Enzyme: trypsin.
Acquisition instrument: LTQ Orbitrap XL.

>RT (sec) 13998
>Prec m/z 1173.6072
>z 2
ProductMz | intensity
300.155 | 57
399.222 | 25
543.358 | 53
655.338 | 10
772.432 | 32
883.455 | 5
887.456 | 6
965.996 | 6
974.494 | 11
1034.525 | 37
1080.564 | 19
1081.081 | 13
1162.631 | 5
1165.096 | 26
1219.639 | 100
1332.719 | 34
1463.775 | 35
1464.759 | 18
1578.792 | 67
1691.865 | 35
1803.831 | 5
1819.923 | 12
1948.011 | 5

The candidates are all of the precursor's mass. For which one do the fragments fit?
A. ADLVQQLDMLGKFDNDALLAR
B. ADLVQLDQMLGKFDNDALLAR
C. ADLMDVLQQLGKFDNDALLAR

Candidate A. Matched fragment ions of the b and y series: 19 for A, 16 for B and 10 for C.

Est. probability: 99%
Assigned peaks: 300.16: b3 | 399.22: b4 | 543.36: y5 | 655.34: b6 | 772.43: y7 | 883.46: b8 | 887.46: y8 | 966.00: y17-NH3²⁺ | 974.49: y17²⁺ | 1034.53: y9 | 1080.56: y19²⁺ | 1162.63: y10 | 1165.10: precursor-NH3²⁺ | 1219.64: y11 | 1332.72: y12 | 1463.78: y13 | 1578.79: y14 | 1691.87: y15 | 1803.83: b16 | 1819.92: y16 | 1948.01: y17